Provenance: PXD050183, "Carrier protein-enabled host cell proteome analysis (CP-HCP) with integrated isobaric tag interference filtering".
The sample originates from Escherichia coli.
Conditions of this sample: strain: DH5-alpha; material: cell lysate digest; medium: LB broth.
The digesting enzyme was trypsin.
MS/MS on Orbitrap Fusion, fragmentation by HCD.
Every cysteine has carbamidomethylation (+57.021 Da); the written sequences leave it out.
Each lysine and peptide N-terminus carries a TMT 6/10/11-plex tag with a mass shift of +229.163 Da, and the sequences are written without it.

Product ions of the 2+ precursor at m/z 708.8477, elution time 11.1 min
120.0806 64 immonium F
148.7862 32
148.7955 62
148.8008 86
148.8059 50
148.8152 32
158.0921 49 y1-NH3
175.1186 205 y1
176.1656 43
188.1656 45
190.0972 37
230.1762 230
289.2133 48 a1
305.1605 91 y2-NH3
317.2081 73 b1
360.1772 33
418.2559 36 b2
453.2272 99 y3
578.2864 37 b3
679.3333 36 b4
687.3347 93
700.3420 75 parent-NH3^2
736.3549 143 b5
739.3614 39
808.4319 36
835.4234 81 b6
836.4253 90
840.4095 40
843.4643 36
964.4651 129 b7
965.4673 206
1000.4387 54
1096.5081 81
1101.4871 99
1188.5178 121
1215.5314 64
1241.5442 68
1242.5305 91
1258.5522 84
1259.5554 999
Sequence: STCTGVEMFR (secure)
Mods: only the fixed ones
Elemental formula: C56[13C]4H98N15[15N]O19S2
Calculated monoisotopic mass: 1415.6740 Da
Error: +4.8 ppm
Intensity explained: 29%
Backbone bonds with an ion: 8 of 9
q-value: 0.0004
Source protein: Elongation factor Tu (tufA, P0A6N3)
Precursor neutral mass: 1415.681 Da